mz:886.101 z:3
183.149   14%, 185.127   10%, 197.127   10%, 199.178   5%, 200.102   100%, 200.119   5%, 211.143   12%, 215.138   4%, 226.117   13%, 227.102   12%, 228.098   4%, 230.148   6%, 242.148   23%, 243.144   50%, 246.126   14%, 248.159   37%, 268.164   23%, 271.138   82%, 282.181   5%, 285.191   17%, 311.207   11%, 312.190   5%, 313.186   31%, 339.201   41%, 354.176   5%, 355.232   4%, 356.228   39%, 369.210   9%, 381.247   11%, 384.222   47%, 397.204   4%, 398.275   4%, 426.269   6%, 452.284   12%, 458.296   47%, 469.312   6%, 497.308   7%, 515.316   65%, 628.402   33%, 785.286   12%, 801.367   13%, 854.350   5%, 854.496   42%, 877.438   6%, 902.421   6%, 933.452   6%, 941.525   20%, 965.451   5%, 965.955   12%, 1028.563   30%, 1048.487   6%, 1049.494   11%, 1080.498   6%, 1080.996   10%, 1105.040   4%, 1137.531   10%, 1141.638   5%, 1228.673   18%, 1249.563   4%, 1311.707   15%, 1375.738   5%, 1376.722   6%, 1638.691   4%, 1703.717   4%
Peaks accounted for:
| m/z | ion |
|---|---|
| 248.16 | y2 |
| 458.30 | y4 |
| 515.32 | y5 |
| 628.40 | y6 |
| 854.50 | y8 |
| 941.53 | y9 |
| 1028.56 | y10 |
| 1141.64 | y11 |
| 1228.67 | y12 |
| 965.45 | y18(2+) |
| 1080.50 | y20(2+) |
| 200.10 | b3 |
| 271.14 | b4 |
| 384.22 | b5 |
| 497.31 | b6 |
| 230.15 | y2-H2O |
| 1311.71 | y13-CH4SO |
| 933.45 | y18-CH4SO(2+) |
| 243.14 | a4 |
| 356.23 | a5 |
| 469.31 | a6 |
| 183.15 | int. PL-CO |
| 185.13 | int. AL |
| 197.13 | int. LT-H2O |
| 211.14 | int. PL |
| 215.14 | int. LT |
| 227.10 | int. PE |
| 242.15 | int. GAL |
| 268.16 | int. LGP |
| 312.19 | int. PLT |
| 313.19 | int. AGAL |
| 355.23 | int. GALL |
| 369.21 | int. GPLT |
| 381.25 | int. LGPL |
| 397.20 | int. PELG |
| 1081.00 | y20(2+) M+1 |
Peptide candidates:
1) AAGALLTEGEAC(cam)HM(ox)SLSSPELGPLTK (high, 99%)
Mods: carbamidomethylation on C12 and oxidation on M14
Monoisotopic mass: 2655.2884 Da
Share of listed intensity explained: 77%
Protein match: A-kinase anchor protein 13 (AKAP13, Q12802)
Organism: Homo sapiens
Observed mass: 2655.281 Da
Order not shown by the fragments: A1-G3, T7-E8, G9-M14, P19-E20, P23-L24, T25-K26

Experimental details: The analysed material came from Homo sapiens. Experimental condition: strain: HEK293; material: NOX4 co-immunoprecipitate from cell lysate; treatment: bait: anti-NOX4 antibody; mixed: NOX4 overexpressing versus control HEK293 cells; fraction: gel slice 08. Proteins were proteolysed with trypsin. For these spectra the fragmentation method was HCD.